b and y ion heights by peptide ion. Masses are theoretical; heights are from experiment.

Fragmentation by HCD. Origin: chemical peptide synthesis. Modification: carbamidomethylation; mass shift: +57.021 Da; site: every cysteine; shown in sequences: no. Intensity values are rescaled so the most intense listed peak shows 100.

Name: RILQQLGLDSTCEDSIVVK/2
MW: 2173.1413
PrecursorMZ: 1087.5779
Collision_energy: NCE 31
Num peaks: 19
147.113 54 y1
246.181 100 y2
270.192 12 b2
345.250 84 y3
383.277 12 b3
511.335 32 b4
545.366 50 y5
639.394 46 b5
752.478 39 b6
789.435 11 y7
809.499 16 b7
815.399 20 b14(2+)
858.915 66 b15(2+)
922.583 50 b8
964.991 14 b17(2+)
1037.610 88 b9
1137.546 27 y10
1225.690 34 b11
1829.906 11 b16

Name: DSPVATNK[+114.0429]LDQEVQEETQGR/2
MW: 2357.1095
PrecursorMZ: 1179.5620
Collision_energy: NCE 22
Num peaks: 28
232.140 17 y2
360.199 9 y3
399.187 9 b4
461.247 20 y4
470.225 7 b5
571.272 6 b6
590.289 17 y5
719.332 20 y6
847.390 34 y7
894.430 12 y14(2+)
927.453 17 b8
944.953 22 y15(2+)
946.459 21 y8
980.472 67 y16(2+)
1040.537 18 b9
1075.501 16 y9
1078.533 100 y18(2+)
1122.049 54 y19(2+)
1155.564 22 b10
1203.560 26 y10
1283.623 6 b11
1318.587 27 y11
1412.665 8 b12
1431.671 18 y12
1511.734 12 b13
1639.792 5 b14
1673.809 9 y13
1768.835 5 b15

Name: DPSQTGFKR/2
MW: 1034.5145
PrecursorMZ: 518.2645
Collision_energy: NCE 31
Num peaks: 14
175.119 10 y1
213.087 9 b2
300.119 7 b3
303.214 2 y2
368.709 2 y6(2+)
412.225 14 y7(2+)
428.178 3 b4
450.282 2 y3
460.751 100 y8(2+)
507.304 18 y4
529.225 2 b5
608.352 32 y5
736.410 21 y6
823.442 32 y7